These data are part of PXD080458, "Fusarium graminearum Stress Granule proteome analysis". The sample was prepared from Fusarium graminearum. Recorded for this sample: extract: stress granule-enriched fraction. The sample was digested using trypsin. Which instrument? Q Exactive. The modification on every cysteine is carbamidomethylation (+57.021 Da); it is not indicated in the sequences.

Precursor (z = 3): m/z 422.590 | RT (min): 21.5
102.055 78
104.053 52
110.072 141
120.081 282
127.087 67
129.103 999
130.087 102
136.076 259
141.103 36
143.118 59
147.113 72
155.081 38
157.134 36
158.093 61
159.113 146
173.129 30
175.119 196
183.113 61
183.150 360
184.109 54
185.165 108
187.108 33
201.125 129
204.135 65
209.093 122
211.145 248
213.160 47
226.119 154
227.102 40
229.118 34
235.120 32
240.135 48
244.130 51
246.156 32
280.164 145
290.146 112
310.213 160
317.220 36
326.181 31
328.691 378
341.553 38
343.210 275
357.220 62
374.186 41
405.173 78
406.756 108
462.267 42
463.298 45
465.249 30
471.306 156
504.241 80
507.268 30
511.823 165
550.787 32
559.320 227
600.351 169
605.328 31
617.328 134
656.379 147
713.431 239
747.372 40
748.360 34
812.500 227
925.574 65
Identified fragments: 102.06 (imm E); 158.09 (y1-NH3); 175.12 (y1); 226.12 (b2-H2O); 227.10 (b2-NH3); 244.13 (b2); 246.16 (y2); 310.21 (internal-PIV); 326.18 (y3-NH3); 341.55 (y9 3+); 343.21 (y3); 357.22 (y6 2+); 406.76 (y7 2+); 463.30 (y8 2+); 471.31 (y4); 511.82 (y9 2+); 600.35 (y5); 713.43 (y6); 812.50 (y7)
Plausible peptides:
- DKPIVLEKPAR, probability 0.98
Chemical formula: C57H100N16O16 | Bond coverage: 9 of 10 | Protein's organism: Gibberella zeae | Neutral mass: 1264.748 Da